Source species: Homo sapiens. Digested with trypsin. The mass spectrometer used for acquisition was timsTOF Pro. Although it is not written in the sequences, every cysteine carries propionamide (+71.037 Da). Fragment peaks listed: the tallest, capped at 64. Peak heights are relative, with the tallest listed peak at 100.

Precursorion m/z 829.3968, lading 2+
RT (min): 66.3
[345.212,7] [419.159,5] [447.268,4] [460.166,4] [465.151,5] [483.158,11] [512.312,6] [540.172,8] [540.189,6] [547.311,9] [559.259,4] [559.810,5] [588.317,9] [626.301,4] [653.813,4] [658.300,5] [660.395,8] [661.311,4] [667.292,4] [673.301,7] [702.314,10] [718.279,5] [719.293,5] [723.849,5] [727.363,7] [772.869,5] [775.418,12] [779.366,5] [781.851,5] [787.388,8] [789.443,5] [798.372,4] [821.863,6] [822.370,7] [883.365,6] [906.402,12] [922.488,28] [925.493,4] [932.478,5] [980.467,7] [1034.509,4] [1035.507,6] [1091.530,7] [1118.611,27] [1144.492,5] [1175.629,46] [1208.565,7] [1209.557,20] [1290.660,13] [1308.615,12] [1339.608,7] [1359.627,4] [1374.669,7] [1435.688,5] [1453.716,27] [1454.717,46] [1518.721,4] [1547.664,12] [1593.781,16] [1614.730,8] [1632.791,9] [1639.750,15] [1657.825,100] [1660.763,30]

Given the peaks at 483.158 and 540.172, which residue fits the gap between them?
Subtraction gives 57.014, which matches the residue mass of glycine (G) (57.021).

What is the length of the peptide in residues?
Length: 15 residues.

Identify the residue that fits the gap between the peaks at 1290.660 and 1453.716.
That is a gap of 163.056, so it matches tyrosine (Y) (residue mass 163.063).

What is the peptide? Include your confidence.
* GM[Oxidation]YDGPVFDLTTTPK (0.99)

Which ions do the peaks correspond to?
y(3)	345.212
b(4)-H2O	465.151
b(4)	483.158
b(5)	540.172
y(5)	547.311
y(10)²⁺	559.810
y(11)²⁺	588.317
y(6)	660.395
b(7)-H2O	718.279
y(13)²⁺	727.363
y(7)	775.418
b(8)	883.365
y(8)	922.488
y(10)	1118.611
y(11)	1175.629
y(12)	1290.660
y(13)-H2O	1435.688
y(13)	1453.716
y(13) isotope	1454.717

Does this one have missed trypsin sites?
No missed cleavages.